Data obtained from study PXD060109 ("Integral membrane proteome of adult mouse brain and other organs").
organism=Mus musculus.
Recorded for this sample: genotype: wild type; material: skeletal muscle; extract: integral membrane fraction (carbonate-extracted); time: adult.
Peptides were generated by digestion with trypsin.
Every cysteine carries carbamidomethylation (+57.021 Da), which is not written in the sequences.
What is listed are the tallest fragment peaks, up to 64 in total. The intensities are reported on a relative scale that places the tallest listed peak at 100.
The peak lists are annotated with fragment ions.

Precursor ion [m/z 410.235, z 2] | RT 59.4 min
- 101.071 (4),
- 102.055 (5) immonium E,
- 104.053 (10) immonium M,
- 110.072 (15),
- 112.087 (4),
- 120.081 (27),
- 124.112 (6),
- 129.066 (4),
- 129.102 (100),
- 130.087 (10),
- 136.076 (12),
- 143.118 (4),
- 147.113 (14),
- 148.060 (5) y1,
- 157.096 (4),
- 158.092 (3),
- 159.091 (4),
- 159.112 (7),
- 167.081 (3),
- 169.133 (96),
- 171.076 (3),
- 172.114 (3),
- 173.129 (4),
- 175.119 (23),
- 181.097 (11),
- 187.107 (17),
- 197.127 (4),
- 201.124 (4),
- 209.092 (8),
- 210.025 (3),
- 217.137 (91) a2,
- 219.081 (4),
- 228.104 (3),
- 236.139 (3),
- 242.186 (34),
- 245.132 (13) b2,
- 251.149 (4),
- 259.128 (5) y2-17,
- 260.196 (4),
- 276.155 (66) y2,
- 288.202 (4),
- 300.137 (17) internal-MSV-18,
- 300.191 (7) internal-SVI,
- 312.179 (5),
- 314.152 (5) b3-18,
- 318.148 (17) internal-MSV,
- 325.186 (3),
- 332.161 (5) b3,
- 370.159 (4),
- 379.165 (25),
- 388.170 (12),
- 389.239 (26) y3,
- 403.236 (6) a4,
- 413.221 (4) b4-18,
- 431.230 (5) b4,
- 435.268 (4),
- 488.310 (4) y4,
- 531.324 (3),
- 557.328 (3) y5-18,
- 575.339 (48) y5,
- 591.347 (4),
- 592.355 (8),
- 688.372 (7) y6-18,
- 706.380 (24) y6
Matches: {"IMSVIKE": 0.99}
Mods: none; Molecular formula: C36H66N8O11S; Explained intensity: 42%; Bonds covered: 6 of 6; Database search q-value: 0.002; Protein: Sarcoplasmic/endoplasmic reticulum calcium ATPase 1 (Atp2a1, Q8R429); Position in protein: 545-551; Organism: Mus musculus; Measured neutral mass: 818.455 Da